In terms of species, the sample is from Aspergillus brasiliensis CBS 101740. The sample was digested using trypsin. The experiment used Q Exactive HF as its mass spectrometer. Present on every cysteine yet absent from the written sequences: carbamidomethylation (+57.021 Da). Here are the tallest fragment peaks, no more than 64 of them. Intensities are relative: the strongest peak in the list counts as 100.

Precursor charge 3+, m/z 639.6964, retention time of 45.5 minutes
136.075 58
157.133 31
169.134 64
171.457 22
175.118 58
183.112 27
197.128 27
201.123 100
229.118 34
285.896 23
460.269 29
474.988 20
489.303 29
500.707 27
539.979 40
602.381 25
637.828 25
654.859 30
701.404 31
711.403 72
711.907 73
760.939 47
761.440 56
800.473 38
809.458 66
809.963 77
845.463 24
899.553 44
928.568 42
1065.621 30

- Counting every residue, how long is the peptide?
  It contains 16 residues.

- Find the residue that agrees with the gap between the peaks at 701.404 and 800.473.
  The interval measures 99.069 and matches valine (V), residue mass 99.068.

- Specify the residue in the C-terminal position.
  Arginine (R).

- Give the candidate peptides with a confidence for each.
  EVAPVLNEHKVQIWVR
Reliability: confident

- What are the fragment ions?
  169.134 int. PV-CO, 175.118 y1, 197.128 int. PV, 201.123 a2, 229.118 b2, 460.269 y3, 539.979 y13+++, 654.859 y10++, 701.404 y5, 711.403 y11++, 711.907 y11++ 13C, 760.939 y12++, 761.440 y12++ 13C, 800.473 y6, 809.458 y13++, 809.963 y13++ 13C, 928.568 y7, 1065.621 y8